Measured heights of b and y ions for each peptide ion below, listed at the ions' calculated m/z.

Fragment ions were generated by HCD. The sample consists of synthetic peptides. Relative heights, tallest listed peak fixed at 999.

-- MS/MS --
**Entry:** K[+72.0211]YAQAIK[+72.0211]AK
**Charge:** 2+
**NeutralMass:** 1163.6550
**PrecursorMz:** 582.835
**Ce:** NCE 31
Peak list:
147.113 <93> y1
218.150 <185> y2
364.187 <253> b2
374.205 <21> b6(2+)
401.245 <59> y7(2+)
418.266 <337> y3
435.224 <267> b3
474.263 <17> b7(2+)
482.777 <67> y8(2+)
531.350 <188> y4
563.282 <32> b4
602.387 <329> y5
634.320 <70> b5
730.446 <178> y6
747.404 <58> b6
801.483 <999> y7
947.520 <12> b7
964.546 <297> y8

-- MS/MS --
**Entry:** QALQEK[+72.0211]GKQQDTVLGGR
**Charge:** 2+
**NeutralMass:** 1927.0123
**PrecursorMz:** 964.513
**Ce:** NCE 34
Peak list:
175.119 <245> y1
200.103 <460> b2
313.187 <97> b3
423.227 <303> y8(2+)
441.246 <45> b4
827.426 <42> b7
955.521 <999> b8
1083.579 <278> b9

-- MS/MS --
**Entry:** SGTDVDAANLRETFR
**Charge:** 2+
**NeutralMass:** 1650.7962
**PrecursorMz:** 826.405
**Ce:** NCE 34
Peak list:
145.061 <47> b2
175.119 <327> y1
246.108 <39> b3
322.187 <36> y2
361.135 <165> b4
423.235 <114> y3
460.204 <21> b5
503.775 <44> y8(2+)
539.294 <999> y9(2+)
552.278 <73> y4
575.231 <22> b6
596.807 <35> y10(2+)
646.341 <480> y11(2+)
703.855 <45> y12(2+)
754.379 <20> y13(2+)
782.889 <28> y14(2+)
1077.580 <25> y9
1100.533 <26> b11
1192.607 <31> y10
1229.576 <32> b12
1477.692 <64> b14

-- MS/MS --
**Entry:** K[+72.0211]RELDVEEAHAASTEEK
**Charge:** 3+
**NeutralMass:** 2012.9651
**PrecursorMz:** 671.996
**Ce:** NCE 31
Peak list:
147.113 <999> y1
203.103 <318> y3(2+)
276.155 <561> y2
357.693 <30> b5(2+)
407.227 <23> b6(2+)
436.709 <441> y8(2+)
471.748 <141> b7(2+)
472.228 <495> y9(2+)
506.246 <71> y4
536.269 <175> b8(2+)
536.749 <122> y10(2+)
571.788 <73> b9(2+)
593.278 <162> y5
599.351 <53> b4
601.270 <105> y11(2+)
640.318 <388> b10(2+)
650.804 <375> y12(2+)
664.315 <448> y6
675.836 <209> b11(2+)
711.355 <183> b12(2+)
714.378 <434> b5
735.352 <434> y7
754.871 <20> b13(2+)
805.394 <99> b14(2+)
829.381 <3> y15(2+)
869.916 <222> b15(2+)
872.411 <196> y8
907.432 <78> y16(2+)
934.437 <274> b16(2+)
942.489 <143> b7
943.448 <189> y9
1071.532 <204> b8
1142.569 <281> b9
1201.533 <21> y11
1279.628 <9> b10
1350.665 <3> b11

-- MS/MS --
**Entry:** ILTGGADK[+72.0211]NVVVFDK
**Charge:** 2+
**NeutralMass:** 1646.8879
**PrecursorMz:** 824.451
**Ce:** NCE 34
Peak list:
147.113 <319> y1
227.175 <678> b2
262.140 <515> y2
328.223 <102> b3
385.245 <17> b4
409.208 <999> y3
442.266 <18> b5
508.277 <813> y4
513.303 <74> b6
568.303 <33> y9(2+)
607.345 <550> y5
628.330 <94> b7
660.843 <20> y12(2+)
706.413 <203> y6
711.367 <83> y13(2+)
820.456 <395> y7
828.446 <14> b8
942.489 <55> b9
1020.572 <283> y8
1041.557 <46> b10
1135.599 <402> y9
1206.636 <161> y10
1263.658 <242> y11
1320.679 <533> y12
1421.727 <568> y13
1534.811 <52> y14

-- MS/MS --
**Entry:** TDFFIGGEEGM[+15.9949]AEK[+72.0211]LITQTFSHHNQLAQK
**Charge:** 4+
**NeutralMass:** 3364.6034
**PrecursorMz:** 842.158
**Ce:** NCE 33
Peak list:
147.113 <74> y1
217.082 <466> b2
275.171 <105> y2
346.208 <181> y3
364.150 <999> b3
459.293 <85> y4
488.260 <46> y8(2+)
511.219 <321> b4
531.776 <43> y9(2+)
587.351 <39> y5
605.310 <61> y10(2+)
624.303 <143> b5
655.834 <97> y11(2+)
681.324 <31> b6
701.394 <138> y6
719.863 <93> y12(2+)
770.387 <615> y13(2+)
826.929 <539> y14(2+)
838.453 <202> y7
867.388 <27> b8
883.471 <524> y15(2+)
895.769 <27> y23(3+)
952.471 <83> y25(3+)
975.512 <194> y8
983.529 <414> y16(2+)
1048.050 <305> y17(2+)
1062.544 <161> y9
1083.569 <441> y18(2+)
1157.086 <99> y19(2+)
1185.597 <232> y20(2+)
1209.612 <166> y10
1250.118 <90> y21(2+)
1271.525 <28> b12
1310.660 <125> y11
1371.661 <53> y24(2+)
1438.719 <64> y12
1539.766 <150> y13
1652.850 <63> y14